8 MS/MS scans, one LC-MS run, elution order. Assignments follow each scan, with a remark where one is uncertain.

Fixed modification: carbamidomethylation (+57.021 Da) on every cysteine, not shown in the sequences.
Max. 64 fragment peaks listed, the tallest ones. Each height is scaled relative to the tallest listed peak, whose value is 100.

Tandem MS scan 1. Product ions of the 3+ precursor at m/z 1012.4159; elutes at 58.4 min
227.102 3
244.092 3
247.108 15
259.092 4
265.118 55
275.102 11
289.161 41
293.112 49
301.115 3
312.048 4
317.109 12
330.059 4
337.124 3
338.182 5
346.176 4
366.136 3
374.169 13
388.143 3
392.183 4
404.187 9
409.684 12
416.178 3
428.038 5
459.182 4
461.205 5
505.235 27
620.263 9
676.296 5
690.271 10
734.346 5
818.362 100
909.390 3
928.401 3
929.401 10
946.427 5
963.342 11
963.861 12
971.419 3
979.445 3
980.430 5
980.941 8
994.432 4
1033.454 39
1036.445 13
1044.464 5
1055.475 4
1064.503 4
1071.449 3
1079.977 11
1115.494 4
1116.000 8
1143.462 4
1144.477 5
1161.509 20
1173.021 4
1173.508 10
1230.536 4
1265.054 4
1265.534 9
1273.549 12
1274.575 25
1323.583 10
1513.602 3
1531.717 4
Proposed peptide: EYVSNDAAQS(ph)DDEEKLQSQPTDTDGGR [near certain]
Formula: C118H184N35O57P | Calculated monoisotopic mass: 3034.2313 Da | From protein: WD repeat-containing protein 44 (WDR44, H9ZAC9) | Taxon: Macaca mulatta | Precursor neutral mass: 3034.226 Da
Assignments:
227.102 3 unassigned
244.092 3 unassigned
247.108 15 unassigned
259.092 4 int(EE)
265.118 55 a2
275.102 11 b2-H2O
289.161 41 y3
293.112 49 b2
301.115 3 int(NDA)
312.048 4 unassigned
317.109 12 int(SND)
330.059 4 unassigned
337.124 3 unassigned
338.182 5 unassigned
346.176 4 unassigned
366.136 3 unassigned
374.169 13 b3-H2O
388.143 3 int(SNDA)
392.183 4 b3
404.187 9 y4
409.684 12 y8++
416.178 3 int(VSND)
428.038 5 unassigned
459.182 4 unassigned
461.205 5 b4-H2O
505.235 27 y5
620.263 9 y6
676.296 5 unassigned
690.271 10 b6-H2O
734.346 5 unassigned
818.362 100 y8
909.390 3 unassigned
928.401 3 y9-H2O
929.401 10 y9-NH3
946.427 5 y9
963.342 11 unassigned
963.861 12 unassigned
971.419 3 unassigned
979.445 3 unassigned
980.430 5 y18-H3PO4++
980.941 8 unassigned
994.432 4 unassigned
1033.454 39 y10
1036.445 13 unassigned
1044.464 5 y19-H3PO4++
1055.475 4 unassigned
1064.503 4 unassigned
1071.449 3 unassigned
1079.977 11 y20-H3PO4++
1115.494 4 y21-H3PO4++
1116.000 8 y21-H3PO4++ M+1
1143.462 4 unassigned
1144.477 5 y11-NH3
1161.509 20 y11
1173.021 4 unassigned
1173.508 10 unassigned
1230.536 4 unassigned
1265.054 4 unassigned
1265.534 9 unassigned
1273.549 12 y24-H3PO4++
1274.575 25 unassigned
1323.583 10 unassigned
1513.602 3 unassigned
1531.717 4 y14

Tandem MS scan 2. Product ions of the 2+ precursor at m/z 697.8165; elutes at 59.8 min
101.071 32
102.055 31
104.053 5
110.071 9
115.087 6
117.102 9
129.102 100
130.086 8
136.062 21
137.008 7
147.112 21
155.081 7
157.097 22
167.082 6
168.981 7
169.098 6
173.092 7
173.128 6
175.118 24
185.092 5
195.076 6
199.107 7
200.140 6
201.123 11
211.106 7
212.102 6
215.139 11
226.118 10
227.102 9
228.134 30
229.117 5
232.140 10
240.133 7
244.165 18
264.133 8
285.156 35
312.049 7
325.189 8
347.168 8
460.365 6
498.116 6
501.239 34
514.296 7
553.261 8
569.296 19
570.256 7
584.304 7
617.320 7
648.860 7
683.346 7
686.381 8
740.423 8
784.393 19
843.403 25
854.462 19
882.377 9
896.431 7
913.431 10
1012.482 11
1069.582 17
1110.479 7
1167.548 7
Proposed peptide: GVQVETIS(ph)PGDGR [near certain]
Formula: C54H92N17O24P | Calculated monoisotopic mass: 1393.6239 Da | Precursor neutral mass: 1393.618 Da
Assignments:
101.071 32 immonium Q
102.055 31 immonium E
104.053 5 unassigned
110.071 9 unassigned
115.087 6 unassigned
117.102 9 unassigned
129.102 100 a2
130.086 8 unassigned
136.062 21 unassigned
137.008 7 unassigned
147.112 21 unassigned
155.081 7 unassigned
157.097 22 b2
167.082 6 unassigned
168.981 7 unassigned
169.098 6 unassigned
173.092 7 unassigned
173.128 6 unassigned
175.118 24 y1
185.092 5 unassigned
195.076 6 unassigned
199.107 7 unassigned
200.140 6 unassigned
201.123 11 unassigned
211.106 7 unassigned
212.102 6 unassigned
215.139 11 unassigned
226.118 10 unassigned
227.102 9 unassigned
228.134 30 unassigned
229.117 5 unassigned
232.140 10 y2
240.133 7 unassigned
244.165 18 unassigned
264.133 8 unassigned
285.156 35 b3
312.049 7 unassigned
325.189 8 unassigned
347.168 8 y3
460.365 6 unassigned
498.116 6 unassigned
501.239 34 y5
514.296 7 unassigned
553.261 8 unassigned
569.296 19 unassigned
570.256 7 y6-H3PO4
584.304 7 unassigned
617.320 7 unassigned
648.860 7 unassigned
683.346 7 y7-H3PO4
686.381 8 unassigned
740.423 8 unassigned
784.393 19 y8-H3PO4
843.403 25 unassigned
854.462 19 unassigned
882.377 9 y8
896.431 7 unassigned
913.431 10 y9-H3PO4
1012.482 11 unassigned
1069.582 17 unassigned
1110.479 7 y10
1167.548 7 unassigned

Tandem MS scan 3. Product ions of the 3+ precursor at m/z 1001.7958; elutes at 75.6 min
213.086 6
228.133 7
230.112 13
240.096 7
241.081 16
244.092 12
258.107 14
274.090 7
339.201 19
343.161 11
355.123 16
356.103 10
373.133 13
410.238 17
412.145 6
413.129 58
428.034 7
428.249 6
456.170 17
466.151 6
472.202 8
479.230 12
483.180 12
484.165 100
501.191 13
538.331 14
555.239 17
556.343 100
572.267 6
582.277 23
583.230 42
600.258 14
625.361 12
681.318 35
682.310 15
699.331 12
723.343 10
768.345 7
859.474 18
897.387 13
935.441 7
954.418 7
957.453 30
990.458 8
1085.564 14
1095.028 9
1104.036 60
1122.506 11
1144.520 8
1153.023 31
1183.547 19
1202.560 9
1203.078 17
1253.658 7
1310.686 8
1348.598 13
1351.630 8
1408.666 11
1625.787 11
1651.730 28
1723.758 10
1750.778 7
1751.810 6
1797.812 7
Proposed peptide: QENGAVVPLQAGDGEEGPAPEPHS(ph)PPSKK as its M+1 isotope [very likely]
Formula: C125H197N36O48P | Calculated monoisotopic mass: 3001.3819 Da | Precursor neutral mass: 3002.366 Da (M+1 peak)
Assignments:
213.086 6 unassigned
228.133 7 int(GAV)
230.112 13 a2
240.096 7 b2-H2O
241.081 16 b2-NH3
244.092 12 int(EN)
258.107 14 b2
274.090 7 unassigned
339.201 19 int(PLQ)
343.161 11 unassigned
355.123 16 b3-NH3
356.103 10 unassigned
373.133 13 int(GEEG)
410.238 17 int(PLQA)
412.145 6 b4-NH3
413.129 58 unassigned
428.034 7 unassigned
428.249 6 unassigned
456.170 17 unassigned
466.151 6 unassigned
472.202 8 unassigned
479.230 12 y8++
483.180 12 b5-NH3
484.165 100 unassigned
501.191 13 unassigned
538.331 14 y5-H2O
555.239 17 unassigned
556.343 100 y5
572.267 6 unassigned
582.277 23 unassigned
583.230 42 unassigned
600.258 14 unassigned
625.361 12 y6-H3PO4
681.318 35 b7-NH3
682.310 15 unassigned
699.331 12 unassigned
723.343 10 y6
768.345 7 unassigned
859.474 18 y8-H3PO4
897.387 13 unassigned
935.441 7 unassigned
954.418 7 unassigned
957.453 30 y8
990.458 8 unassigned
1085.564 14 y10-H3PO4
1095.028 9 unassigned
1104.036 60 y22-H3PO4++
1122.506 11 unassigned
1144.520 8 y22-NH3++
1153.023 31 y22++
1183.547 19 y10
1202.560 9 y23++
1203.078 17 unassigned
1253.658 7 y12-H3PO4
1310.686 8 y13-H3PO4
1348.598 13 unassigned
1351.630 8 y12
1408.666 11 y13
1625.787 11 y16-H3PO4
1651.730 28 unassigned
1723.758 10 y16
1750.778 7 unassigned
1751.810 6 unassigned
1797.812 7 unassigned

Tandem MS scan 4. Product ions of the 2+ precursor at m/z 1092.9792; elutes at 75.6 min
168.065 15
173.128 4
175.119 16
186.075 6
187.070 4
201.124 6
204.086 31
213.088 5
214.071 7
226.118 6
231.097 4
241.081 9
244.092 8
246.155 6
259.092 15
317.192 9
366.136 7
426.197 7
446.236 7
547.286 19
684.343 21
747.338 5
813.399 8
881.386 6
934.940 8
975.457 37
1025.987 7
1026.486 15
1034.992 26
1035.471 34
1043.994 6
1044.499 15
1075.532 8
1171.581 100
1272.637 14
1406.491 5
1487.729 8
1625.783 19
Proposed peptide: SLGGESS(ph)GGTTPVGSFHTEAAR [toss-up]; SLGGES(ph)SGGTTPVGSFHTEAAR [toss-up]
Precursor neutral mass: 2183.944 Da
Assignments (best match):
168.065 15 unassigned
173.128 4 a2
175.119 16 y1
186.075 6 unassigned
187.070 4 int(GE)
201.124 6 b2
204.086 31 unassigned
213.088 5 int(TE-H2O)
214.071 7 unassigned
226.118 6 unassigned
231.097 4 int(TE)
241.081 9 unassigned
244.092 8 int(GGE)
246.155 6 y2
259.092 15 unassigned
317.192 9 y3
366.136 7 unassigned
426.197 7 b5-H2O
446.236 7 y4
547.286 19 y5
684.343 21 y6
747.338 5 unassigned
813.399 8 y7-H2O
881.386 6 unassigned
934.940 8 unassigned
975.457 37 y9
1025.987 7 unassigned
1026.486 15 unassigned
1034.992 26 unassigned
1035.471 34 unassigned
1043.994 6 p-H3PO4++
1044.499 15 unassigned
1075.532 8 unassigned
1171.581 100 y11
1272.637 14 y12
1406.491 5 unassigned
1487.729 8 y15
1625.783 19 unassigned

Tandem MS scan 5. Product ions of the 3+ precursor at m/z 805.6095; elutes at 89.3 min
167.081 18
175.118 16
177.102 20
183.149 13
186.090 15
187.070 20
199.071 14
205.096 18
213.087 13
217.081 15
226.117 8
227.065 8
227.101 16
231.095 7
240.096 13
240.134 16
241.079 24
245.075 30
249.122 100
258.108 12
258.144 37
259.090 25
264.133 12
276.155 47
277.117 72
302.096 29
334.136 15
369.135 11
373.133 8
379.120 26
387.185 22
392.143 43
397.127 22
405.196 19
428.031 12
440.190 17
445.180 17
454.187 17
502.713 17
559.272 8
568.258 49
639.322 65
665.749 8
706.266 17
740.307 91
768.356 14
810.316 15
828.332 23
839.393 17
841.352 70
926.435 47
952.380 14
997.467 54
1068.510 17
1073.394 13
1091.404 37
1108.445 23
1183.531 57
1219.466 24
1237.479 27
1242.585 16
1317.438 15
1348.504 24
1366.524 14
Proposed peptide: FEDEGAGFEES(ph)S(ph)ETGDYEEK [very likely]
Formula: C95H133N21O49P2 | Calculated monoisotopic mass: 2413.8036 Da | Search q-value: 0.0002 | Precursor neutral mass: 2413.807 Da
Assignments:
167.081 18 unassigned
175.118 16 unassigned
177.102 20 unassigned
183.149 13 unassigned
186.090 15 unassigned
187.070 20 unassigned
199.071 14 unassigned
205.096 18 unassigned
213.087 13 unassigned
217.081 15 unassigned
226.117 8 unassigned
227.065 8 unassigned
227.101 16 unassigned
231.095 7 unassigned
240.096 13 int(EGA-H2O)
240.134 16 unassigned
241.079 24 unassigned
245.075 30 unassigned
249.122 100 a2
258.108 12 int(EGA)
258.144 37 y2-H2O
259.090 25 unassigned
264.133 12 unassigned
276.155 47 y2
277.117 72 b2
302.096 29 int(DEG)
334.136 15 int(GFE)
369.135 11 unassigned
373.133 8 int(DEGA)
379.120 26 unassigned
387.185 22 y3-H2O
392.143 43 b3
397.127 22 unassigned
405.196 19 y3
428.031 12 unassigned
440.190 17 unassigned
445.180 17 unassigned
454.187 17 unassigned
502.713 17 unassigned
559.272 8 unassigned
568.258 49 y4
639.322 65 unassigned
665.749 8 unassigned
706.266 17 b7
740.307 91 y6
768.356 14 unassigned
810.316 15 unassigned
828.332 23 unassigned
839.393 17 unassigned
841.352 70 y7
926.435 47 unassigned
952.380 14 y8-H2O
997.467 54 unassigned
1068.510 17 unassigned
1073.394 13 unassigned
1091.404 37 unassigned
1108.445 23 unassigned
1183.531 57 unassigned
1219.466 24 unassigned
1237.479 27 unassigned
1242.585 16 unassigned
1317.438 15 unassigned
1348.504 24 unassigned
1366.524 14 unassigned

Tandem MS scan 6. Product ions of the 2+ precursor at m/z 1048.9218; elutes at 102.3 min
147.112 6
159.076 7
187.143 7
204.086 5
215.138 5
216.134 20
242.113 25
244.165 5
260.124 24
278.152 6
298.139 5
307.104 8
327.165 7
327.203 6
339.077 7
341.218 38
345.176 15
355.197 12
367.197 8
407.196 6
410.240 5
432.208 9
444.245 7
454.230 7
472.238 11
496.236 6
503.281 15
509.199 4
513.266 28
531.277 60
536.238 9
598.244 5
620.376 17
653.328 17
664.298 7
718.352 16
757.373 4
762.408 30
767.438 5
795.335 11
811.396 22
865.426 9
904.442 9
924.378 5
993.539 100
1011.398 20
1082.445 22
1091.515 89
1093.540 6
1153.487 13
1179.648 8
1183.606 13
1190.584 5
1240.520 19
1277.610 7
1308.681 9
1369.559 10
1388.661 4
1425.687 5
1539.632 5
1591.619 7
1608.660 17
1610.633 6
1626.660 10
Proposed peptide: SATLSS(ph)TESAASEMQEEMK [toss-up]; SATLS(ph)STESAASEMQEEMK [long shot]; SATLSST(ph)ESAASEMQEEMK [long shot]
Precursor neutral mass: 2095.829 Da
Assignments (best match):
147.112 6 y1
159.076 7 b2
187.143 7 unassigned
204.086 5 unassigned
215.138 5 unassigned
216.134 20 unassigned
242.113 25 b3-H2O
244.165 5 unassigned
260.124 24 b3
278.152 6 y2
298.139 5 unassigned
307.104 8 unassigned
327.165 7 unassigned
327.203 6 unassigned
339.077 7 unassigned
341.218 38 unassigned
345.176 15 unassigned
355.197 12 b4-H2O
367.197 8 unassigned
407.196 6 y3
410.240 5 unassigned
432.208 9 unassigned
444.245 7 unassigned
454.230 7 unassigned
472.238 11 unassigned
496.236 6 unassigned
503.281 15 unassigned
509.199 4 unassigned
513.266 28 unassigned
531.277 60 unassigned
536.238 9 y4
598.244 5 unassigned
620.376 17 unassigned
653.328 17 unassigned
664.298 7 y5
718.352 16 unassigned
757.373 4 unassigned
762.408 30 unassigned
767.438 5 unassigned
795.335 11 y6
811.396 22 unassigned
865.426 9 unassigned
904.442 9 unassigned
924.378 5 y7
993.539 100 unassigned
1011.398 20 y8
1082.445 22 y9
1091.515 89 unassigned
1093.540 6 unassigned
1153.487 13 y10
1179.648 8 unassigned
1183.606 13 unassigned
1190.584 5 unassigned
1240.520 19 y11
1277.610 7 unassigned
1308.681 9 unassigned
1369.559 10 y12
1388.661 4 unassigned
1425.687 5 unassigned
1539.632 5 y14-H3PO4
1591.619 7 unassigned
1608.660 17 unassigned
1610.633 6 unassigned
1626.660 10 y15-H3PO4

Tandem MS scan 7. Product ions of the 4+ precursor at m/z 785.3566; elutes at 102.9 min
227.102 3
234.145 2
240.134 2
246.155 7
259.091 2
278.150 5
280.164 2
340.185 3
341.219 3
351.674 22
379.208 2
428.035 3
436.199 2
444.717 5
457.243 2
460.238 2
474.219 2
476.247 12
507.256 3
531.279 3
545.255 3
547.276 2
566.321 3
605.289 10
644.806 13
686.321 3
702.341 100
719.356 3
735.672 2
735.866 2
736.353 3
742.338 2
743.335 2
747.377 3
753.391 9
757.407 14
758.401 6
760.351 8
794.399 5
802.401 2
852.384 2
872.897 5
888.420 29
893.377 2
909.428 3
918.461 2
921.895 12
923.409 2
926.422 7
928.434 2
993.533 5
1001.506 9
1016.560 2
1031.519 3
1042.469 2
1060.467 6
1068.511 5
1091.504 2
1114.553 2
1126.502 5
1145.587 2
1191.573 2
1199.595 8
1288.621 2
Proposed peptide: SEKEAQSPS(ph)PPHPVSM(ox)GPPTLWPETEAR [likely]; SEKEAQSPSPPHPVS(ph)M(ox)GPPTLWPETEAR [long shot]
From protein: Microtubule-associated protein 1A (MAP1A, H9Z8Z8) | Taxon: Macaca mulatta | Precursor neutral mass: 3137.397 Da
Assignments (best match):
227.102 3 int(PE)
234.145 2 unassigned
240.134 2 unassigned
246.155 7 y2
259.091 2 unassigned
278.150 5 unassigned
280.164 2 unassigned
340.185 3 unassigned
341.219 3 unassigned
351.674 22 y6++
379.208 2 unassigned
428.035 3 unassigned
436.199 2 y7-NH3++
444.717 5 y7++
457.243 2 int(KEAQ)
460.238 2 unassigned
474.219 2 b4
476.247 12 y4
507.256 3 unassigned
531.279 3 unassigned
545.255 3 b5
547.276 2 unassigned
566.321 3 unassigned
605.289 10 y5
644.806 13 unassigned
686.321 3 unassigned
702.341 100 y6
719.356 3 unassigned
735.672 2 unassigned
735.866 2 unassigned
736.353 3 unassigned
742.338 2 b7-H2O
743.335 2 unassigned
747.377 3 unassigned
753.391 9 unassigned
757.407 14 unassigned
758.401 6 unassigned
760.351 8 b7
794.399 5 unassigned
802.401 2 unassigned
852.384 2 unassigned
872.897 5 b17-H3PO4++
888.420 29 y7
893.377 2 b16++
909.428 3 unassigned
918.461 2 unassigned
921.895 12 b17++
923.409 2 unassigned
926.422 7 b9-H3PO4
928.434 2 unassigned
993.533 5 unassigned
1001.506 9 y8
1016.560 2 unassigned
1031.519 3 unassigned
1042.469 2 unassigned
1060.467 6 b20-H2O++
1068.511 5 unassigned
1091.504 2 unassigned
1114.553 2 unassigned
1126.502 5 unassigned
1145.587 2 unassigned
1191.573 2 unassigned
1199.595 8 y10
1288.621 2 unassigned

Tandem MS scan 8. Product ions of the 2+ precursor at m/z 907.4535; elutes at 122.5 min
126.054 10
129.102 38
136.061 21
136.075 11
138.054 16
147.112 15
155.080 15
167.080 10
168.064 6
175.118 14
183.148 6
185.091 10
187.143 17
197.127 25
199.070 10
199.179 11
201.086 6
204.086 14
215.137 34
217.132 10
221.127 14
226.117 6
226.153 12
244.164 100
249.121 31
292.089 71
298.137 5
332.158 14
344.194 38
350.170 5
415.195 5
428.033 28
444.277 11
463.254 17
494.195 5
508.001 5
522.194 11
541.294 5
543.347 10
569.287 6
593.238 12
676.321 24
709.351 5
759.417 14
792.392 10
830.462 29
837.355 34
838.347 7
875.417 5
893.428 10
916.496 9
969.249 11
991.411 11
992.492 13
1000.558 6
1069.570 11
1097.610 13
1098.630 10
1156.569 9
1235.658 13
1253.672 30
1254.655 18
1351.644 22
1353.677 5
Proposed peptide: ITFTPSS(ph)GIASEVTVPK [likely]; ITFTPS(ph)SGIASEVTVPK [long shot]
Precursor neutral mass: 1812.892 Da
Assignments (best match):
126.054 10 unassigned
129.102 38 y1-H2O
136.061 21 unassigned
136.075 11 unassigned
138.054 16 unassigned
147.112 15 y1
155.080 15 unassigned
167.080 10 unassigned
168.064 6 unassigned
175.118 14 unassigned
183.148 6 unassigned
185.091 10 unassigned
187.143 17 a2
197.127 25 b2-H2O
199.070 10 unassigned
199.179 11 unassigned
201.086 6 unassigned
204.086 14 unassigned
215.137 34 b2
217.132 10 unassigned
221.127 14 unassigned
226.117 6 unassigned
226.153 12 y2-H2O
244.164 100 y2
249.121 31 unassigned
292.089 71 unassigned
298.137 5 unassigned
332.158 14 int(TFT-H2O)
344.194 38 b3-H2O
350.170 5 int(TFT)
415.195 5 unassigned
428.033 28 unassigned
444.277 11 y4
463.254 17 b4
494.195 5 unassigned
508.001 5 unassigned
522.194 11 int(PSS(ph)GI)
541.294 5 unassigned
543.347 10 y5
569.287 6 unassigned
593.238 12 unassigned
676.321 24 y13++
709.351 5 unassigned
759.417 14 y7
792.392 10 unassigned
830.462 29 y8
837.355 34 unassigned
838.347 7 unassigned
875.417 5 unassigned
893.428 10 unassigned
916.496 9 unassigned
969.249 11 unassigned
991.411 11 unassigned
992.492 13 unassigned
1000.558 6 y10
1069.570 11 y11-H3PO4
1097.610 13 unassigned
1098.630 10 unassigned
1156.569 9 unassigned
1235.658 13 unassigned
1253.672 30 y13-H3PO4
1254.655 18 unassigned
1351.644 22 y13
1353.677 5 unassigned

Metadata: Species in the dataset: Macaca mulatta and Rattus norvegicus. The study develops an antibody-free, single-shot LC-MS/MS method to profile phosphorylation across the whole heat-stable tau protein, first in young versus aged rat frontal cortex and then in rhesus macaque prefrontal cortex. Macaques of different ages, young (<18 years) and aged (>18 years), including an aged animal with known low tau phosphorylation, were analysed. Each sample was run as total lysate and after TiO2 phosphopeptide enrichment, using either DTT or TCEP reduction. The sample: material: dorsolateral prefrontal cortex; time: 7 years of age; age group: young; extract: heat-stable fraction, TiO2 phosphopeptide enrichment. Protease used: trypsin. Source instrument: Q Exactive.